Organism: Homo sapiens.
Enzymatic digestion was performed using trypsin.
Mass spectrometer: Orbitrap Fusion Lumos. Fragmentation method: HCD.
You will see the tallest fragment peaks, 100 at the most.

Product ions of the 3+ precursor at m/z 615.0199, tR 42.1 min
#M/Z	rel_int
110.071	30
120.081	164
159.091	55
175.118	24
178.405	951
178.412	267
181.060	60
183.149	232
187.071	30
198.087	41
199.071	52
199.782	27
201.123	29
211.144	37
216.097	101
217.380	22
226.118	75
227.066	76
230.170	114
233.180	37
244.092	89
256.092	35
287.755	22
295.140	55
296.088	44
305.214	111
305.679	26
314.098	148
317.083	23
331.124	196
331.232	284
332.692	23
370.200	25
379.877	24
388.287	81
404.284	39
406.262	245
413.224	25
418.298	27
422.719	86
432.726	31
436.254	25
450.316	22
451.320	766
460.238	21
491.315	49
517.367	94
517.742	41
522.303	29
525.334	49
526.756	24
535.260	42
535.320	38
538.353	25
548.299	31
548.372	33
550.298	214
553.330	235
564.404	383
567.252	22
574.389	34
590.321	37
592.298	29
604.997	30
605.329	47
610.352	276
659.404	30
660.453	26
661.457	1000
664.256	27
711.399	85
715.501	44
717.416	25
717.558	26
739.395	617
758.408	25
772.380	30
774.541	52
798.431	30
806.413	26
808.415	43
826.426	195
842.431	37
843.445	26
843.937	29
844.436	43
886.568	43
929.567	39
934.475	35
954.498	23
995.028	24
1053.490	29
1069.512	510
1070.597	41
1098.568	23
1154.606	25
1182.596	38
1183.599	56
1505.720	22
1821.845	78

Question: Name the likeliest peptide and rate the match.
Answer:
- [+304.2071]-TFGESQDLPLK[+304.2071], near certain

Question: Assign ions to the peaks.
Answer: 120.081 [immonium F], 183.149 [internal LP-CO], 187.071 [internal GE], 198.087 [internal SQ-H2O], 211.144 [internal LP], 216.097 [internal SQ], 244.092 [internal QD], 305.214 [cleaved tag], 331.124 [internal SQD], 331.232 [y3^2+], 406.262 [b1], 451.320 [y1], 525.334 [a2], 535.320 [b2-H2O], 553.330 [b2], 564.404 [y2], 610.352 [b3], 661.457 [y3], 711.399 [a4], 739.395 [b4], 774.541 [y4], 798.431 [a5], 808.415 [b5-H2O], 826.426 [b5], 1069.512 [b7], 1154.606 [a8], 1182.596 [b8]

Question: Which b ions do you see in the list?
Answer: b1, b2, b3, b4, b5, b7 and b8.

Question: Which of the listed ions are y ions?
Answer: y1, y2, y3 and y4.

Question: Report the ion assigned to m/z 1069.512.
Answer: The peak at m/z 1069.512 is assigned to b7, which represents the first 7 residues (TFGESQD), charge 1+.

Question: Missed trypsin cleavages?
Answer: No missed cleavages.